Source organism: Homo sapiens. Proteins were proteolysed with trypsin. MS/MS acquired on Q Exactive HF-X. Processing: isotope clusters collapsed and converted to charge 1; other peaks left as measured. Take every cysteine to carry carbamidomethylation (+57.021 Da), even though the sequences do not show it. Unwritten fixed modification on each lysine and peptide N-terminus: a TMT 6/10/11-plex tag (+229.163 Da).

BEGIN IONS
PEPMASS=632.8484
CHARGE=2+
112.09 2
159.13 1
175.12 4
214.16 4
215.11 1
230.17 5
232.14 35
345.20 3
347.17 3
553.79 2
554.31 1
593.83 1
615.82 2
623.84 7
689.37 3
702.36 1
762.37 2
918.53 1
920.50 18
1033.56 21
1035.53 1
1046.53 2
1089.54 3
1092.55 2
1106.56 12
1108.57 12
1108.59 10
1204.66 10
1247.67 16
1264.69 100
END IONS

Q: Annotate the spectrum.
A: {"1264.69": "p", "232.14": "y2", "1033.56": "b5", "920.50": "y6", "623.84": "p-18^2", "230.17": "intact tag", "175.12": "y1", "347.17": "y3", "345.20": "b1", "689.37": "internal SKED", "112.09": "R-17 immonium", "215.11": "y2-17", "918.53": "b4"}

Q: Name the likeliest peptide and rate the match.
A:
1) DSKEDGR, probability 95%

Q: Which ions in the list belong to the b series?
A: b1, b4 and b5.

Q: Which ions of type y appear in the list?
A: y1, y2, y3 and y6.